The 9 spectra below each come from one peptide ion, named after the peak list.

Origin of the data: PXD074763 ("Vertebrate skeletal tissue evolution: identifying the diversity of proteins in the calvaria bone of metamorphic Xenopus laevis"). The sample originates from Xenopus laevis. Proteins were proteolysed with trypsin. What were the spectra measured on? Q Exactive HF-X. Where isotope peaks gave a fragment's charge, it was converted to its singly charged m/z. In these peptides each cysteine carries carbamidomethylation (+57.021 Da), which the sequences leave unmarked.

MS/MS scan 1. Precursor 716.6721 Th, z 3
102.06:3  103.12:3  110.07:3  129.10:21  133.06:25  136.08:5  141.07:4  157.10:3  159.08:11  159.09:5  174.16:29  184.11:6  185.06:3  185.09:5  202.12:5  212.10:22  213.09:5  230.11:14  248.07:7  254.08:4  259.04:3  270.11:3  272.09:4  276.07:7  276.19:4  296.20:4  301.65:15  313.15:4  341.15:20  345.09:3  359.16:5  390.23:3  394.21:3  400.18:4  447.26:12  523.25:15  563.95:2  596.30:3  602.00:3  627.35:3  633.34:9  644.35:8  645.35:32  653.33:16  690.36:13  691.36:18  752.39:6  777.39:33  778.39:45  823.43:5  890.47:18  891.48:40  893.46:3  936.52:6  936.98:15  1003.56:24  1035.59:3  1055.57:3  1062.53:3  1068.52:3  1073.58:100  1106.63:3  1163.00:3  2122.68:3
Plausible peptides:
#1 DCSAEDINHAVLAVGYGTQK (confidence 0.90)
Interpreted peaks:
mz,ion
102.06,E immonium
110.07,H immonium
129.10,y1-18
136.08,Y immonium
248.07,a2
276.07,b2
345.09,b3-18
596.30,y5
653.33,y6
752.39,y7
823.43,y8
893.46,y17(2+)
936.52,y9
936.98,y18(2+)
1035.59,y10
1106.63,y11

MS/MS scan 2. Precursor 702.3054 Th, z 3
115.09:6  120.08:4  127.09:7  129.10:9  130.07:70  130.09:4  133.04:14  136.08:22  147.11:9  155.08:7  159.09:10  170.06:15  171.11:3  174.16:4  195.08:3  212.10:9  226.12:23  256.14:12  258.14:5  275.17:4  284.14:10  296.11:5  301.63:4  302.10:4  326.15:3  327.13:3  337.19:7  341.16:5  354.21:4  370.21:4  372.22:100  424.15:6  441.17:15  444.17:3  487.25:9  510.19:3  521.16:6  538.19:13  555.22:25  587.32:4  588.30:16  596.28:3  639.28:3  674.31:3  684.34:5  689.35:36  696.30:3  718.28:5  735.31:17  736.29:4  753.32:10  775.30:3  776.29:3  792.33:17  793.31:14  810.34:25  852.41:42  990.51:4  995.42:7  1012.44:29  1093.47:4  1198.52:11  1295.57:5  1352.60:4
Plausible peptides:
#1 NPNDNPTGPWCYTTDPQK (confidence 0.99)
Interpreted peaks:
mz,ion
127.09,internal-GP-28
129.10,y1-18
130.09,y1-17
133.04,C(cam) immonium
136.08,Y immonium
147.11,y1
155.08,internal-GP
159.09,W immonium
195.08,b2-17
212.10,b2
226.12,internal-PQ
256.14,internal-PW-28
258.14,y2-17
275.17,y2
284.14,internal-PW
326.15,b3
327.13,internal-PND
341.16,internal-GPW
354.21,y3-18
372.22,y3
424.15,b4-17
441.17,b4
444.17,internal-PWC
487.25,y4
538.19,b5-17
555.22,b5
588.30,y5
639.28,y10-18(2+)
689.35,y6
696.30,prec-18(3+)
735.31,b7-18
736.29,b7-17
753.32,b7
792.33,b8-18
793.31,b8-17
810.34,b8
852.41,y7
995.42,y8-17
1012.44,y8
1093.47,b10
1198.52,y9
1295.57,y10
1352.60,y11

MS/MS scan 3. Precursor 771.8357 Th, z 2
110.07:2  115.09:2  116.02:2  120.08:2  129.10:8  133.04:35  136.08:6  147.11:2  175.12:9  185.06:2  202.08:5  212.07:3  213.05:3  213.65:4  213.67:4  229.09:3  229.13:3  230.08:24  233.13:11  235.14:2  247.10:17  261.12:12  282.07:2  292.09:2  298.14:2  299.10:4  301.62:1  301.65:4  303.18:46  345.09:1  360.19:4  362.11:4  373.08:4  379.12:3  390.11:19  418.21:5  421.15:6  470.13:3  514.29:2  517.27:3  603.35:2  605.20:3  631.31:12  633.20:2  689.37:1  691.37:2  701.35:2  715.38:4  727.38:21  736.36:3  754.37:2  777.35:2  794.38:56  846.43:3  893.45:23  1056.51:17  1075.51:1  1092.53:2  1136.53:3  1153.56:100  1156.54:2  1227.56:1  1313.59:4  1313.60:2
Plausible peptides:
#1 DNCPYVYNVDQR (confidence 0.99)
Interpreted peaks:
mz,ion
133.04,C(cam) immonium
136.08,Y immonium
175.12,y1
202.08,a2
212.07,b2-18
213.05,b2-17
230.08,b2
233.13,internal-PY-28
261.12,internal-PY
303.18,y2
360.19,internal-PYV
362.11,a3
373.08,b3-17
390.11,b3
418.21,y3
421.15,internal-CPY
470.13,b4-17
517.27,y4
631.31,y5
633.20,b5-17
736.36,internal-PYVYNV
777.35,y6-17
794.38,y6
893.45,y7
1056.51,y8
1136.53,y9-17
1153.56,y9
1313.59,y10

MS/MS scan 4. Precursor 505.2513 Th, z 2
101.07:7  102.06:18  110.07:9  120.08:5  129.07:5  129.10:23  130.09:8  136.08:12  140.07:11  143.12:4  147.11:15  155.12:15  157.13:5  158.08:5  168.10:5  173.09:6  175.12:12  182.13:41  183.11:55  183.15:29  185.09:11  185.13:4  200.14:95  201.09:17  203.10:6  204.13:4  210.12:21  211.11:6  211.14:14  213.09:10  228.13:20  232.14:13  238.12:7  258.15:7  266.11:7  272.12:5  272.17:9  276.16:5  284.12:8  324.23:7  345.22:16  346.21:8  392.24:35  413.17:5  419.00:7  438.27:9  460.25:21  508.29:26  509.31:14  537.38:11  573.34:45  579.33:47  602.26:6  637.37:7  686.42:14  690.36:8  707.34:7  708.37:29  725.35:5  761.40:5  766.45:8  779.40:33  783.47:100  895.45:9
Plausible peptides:
#1 ETAEAYLGR (confidence 0.99)
Interpreted peaks:
mz,ion
102.06,a1
136.08,Y immonium
175.12,y1
203.10,a2
213.09,b2-18
232.14,y2
272.12,internal-AEA
284.12,b3-18
345.22,y3
413.17,b4-18
508.29,y4
579.33,y5
690.36,y6-18
708.37,y6
761.40,y7-18
779.40,y7

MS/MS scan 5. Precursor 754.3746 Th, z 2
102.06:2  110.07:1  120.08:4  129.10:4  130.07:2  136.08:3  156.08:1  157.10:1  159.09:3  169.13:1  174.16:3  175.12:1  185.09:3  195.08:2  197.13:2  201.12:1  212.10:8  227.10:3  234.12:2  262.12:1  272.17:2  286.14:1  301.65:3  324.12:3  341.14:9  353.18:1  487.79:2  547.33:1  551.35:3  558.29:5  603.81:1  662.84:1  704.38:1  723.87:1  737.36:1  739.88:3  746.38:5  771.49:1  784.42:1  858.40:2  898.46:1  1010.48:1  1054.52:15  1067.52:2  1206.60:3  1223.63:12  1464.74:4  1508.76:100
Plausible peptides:
#1 NPEIPVNFSEFSK (confidence 0.90)
Interpreted peaks:
mz,ion
102.06,E immonium
120.08,F immonium
129.10,y1-18
195.08,b2-17
212.10,b2
324.12,b3-17
341.14,b3
746.38,b7-18
858.40,y7
1054.52,y9

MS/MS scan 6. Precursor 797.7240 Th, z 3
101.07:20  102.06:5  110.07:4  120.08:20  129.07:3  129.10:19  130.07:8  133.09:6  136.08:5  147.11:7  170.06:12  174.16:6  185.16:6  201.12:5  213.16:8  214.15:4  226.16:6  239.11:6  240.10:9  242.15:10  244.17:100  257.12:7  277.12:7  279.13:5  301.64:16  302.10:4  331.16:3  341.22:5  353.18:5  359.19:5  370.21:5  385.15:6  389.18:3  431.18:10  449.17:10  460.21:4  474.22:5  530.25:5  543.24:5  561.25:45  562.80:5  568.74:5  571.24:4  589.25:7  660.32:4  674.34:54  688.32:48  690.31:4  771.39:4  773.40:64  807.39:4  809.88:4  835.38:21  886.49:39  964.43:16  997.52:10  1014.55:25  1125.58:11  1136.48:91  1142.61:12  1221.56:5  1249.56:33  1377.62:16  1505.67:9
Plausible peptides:
#1 KSDEEVFEGDIQQLVISDDPK (confidence 0.99)
Interpreted peaks:
mz,ion
101.07,Q immonium
102.06,E immonium
120.08,F immonium
129.10,y1-18
147.11,y1
185.16,internal-LV-28
201.12,internal-IS
213.16,internal-LV
214.15,internal-IQ-28
226.16,y2-18
242.15,internal-IQ
244.17,y2
257.12,internal-QQ
277.12,internal-FE
302.10,internal-EGD
331.16,b3
341.22,internal-QLV
359.19,y3
370.21,internal-IQQ
431.18,internal-ISDD
449.17,internal-FEGD
460.21,b4
474.22,y4
543.24,y5-18
561.25,y5
562.80,y10-18(2+)
568.74,b10(2+)
571.24,b5-18
589.25,b5
660.32,a6
674.34,y6
688.32,b6
773.40,y7
807.39,a7
809.88,b14(2+)
835.38,b7
886.49,y8
964.43,b8
997.52,y9-17
1014.55,y9
1125.58,y10-17
1136.48,b10
1142.61,y10
1221.56,a11
1249.56,b11
1377.62,b12
1505.67,b13

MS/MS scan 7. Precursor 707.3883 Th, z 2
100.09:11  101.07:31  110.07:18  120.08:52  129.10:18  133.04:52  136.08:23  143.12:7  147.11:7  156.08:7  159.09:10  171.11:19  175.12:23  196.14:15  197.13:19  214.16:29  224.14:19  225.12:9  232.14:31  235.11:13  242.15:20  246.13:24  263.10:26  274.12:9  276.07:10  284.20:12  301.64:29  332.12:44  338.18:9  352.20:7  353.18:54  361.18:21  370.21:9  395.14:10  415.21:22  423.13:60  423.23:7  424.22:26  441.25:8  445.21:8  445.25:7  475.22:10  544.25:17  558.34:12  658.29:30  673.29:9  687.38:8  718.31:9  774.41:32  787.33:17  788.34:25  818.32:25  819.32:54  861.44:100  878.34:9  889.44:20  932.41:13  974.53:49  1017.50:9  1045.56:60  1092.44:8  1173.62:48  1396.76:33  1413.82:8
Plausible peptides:
#1 AVLLQGSNDVEIR (confidence 0.90)
Interpreted peaks:
mz,ion
101.07,Q immonium
143.12,a2
171.11,b2
175.12,y1
284.20,b3
889.44,y8
1017.50,y9

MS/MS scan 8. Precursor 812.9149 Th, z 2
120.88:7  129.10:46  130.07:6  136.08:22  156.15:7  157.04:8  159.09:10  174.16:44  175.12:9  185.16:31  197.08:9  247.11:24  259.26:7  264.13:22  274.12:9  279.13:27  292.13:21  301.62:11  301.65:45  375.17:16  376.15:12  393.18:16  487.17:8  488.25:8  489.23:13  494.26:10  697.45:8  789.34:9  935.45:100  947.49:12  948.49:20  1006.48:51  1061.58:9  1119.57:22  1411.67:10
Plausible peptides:
#1 QYTLLAPTNEAFEK (confidence 0.90)
Interpreted peaks:
mz,ion
129.10,y1-18
136.08,Y immonium
264.13,a2
274.12,b2-18
292.13,b2
375.17,b3-18
376.15,b3-17
393.18,b3
488.25,b4-18
489.23,b4-17
494.26,y4
935.45,y8
1006.48,y9
1119.57,y10

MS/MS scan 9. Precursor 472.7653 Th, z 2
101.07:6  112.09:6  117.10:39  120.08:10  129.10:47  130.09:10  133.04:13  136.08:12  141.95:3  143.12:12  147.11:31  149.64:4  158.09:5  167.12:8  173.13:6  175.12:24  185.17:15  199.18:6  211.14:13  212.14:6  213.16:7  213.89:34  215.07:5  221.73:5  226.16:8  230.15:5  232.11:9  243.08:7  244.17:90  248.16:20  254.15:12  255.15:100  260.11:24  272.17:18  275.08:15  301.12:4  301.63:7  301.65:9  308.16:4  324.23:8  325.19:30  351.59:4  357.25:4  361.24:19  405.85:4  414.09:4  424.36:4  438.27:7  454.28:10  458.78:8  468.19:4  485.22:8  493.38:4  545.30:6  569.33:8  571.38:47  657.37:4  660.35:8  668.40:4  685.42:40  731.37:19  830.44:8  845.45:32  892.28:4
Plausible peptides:
#1 VCNPIITK (confidence 0.90)
Interpreted peaks:
mz,ion
129.10,y1-18
130.09,y1-17
133.04,C(cam) immonium
147.11,y1
230.15,y2-18
232.11,a2
248.16,y2
260.11,b2
324.23,internal-PII
325.19,internal-NPI
361.24,y3
438.27,internal-NPII
485.22,internal-CNPI
571.38,y5
668.40,y6-17
685.42,y6
845.45,y7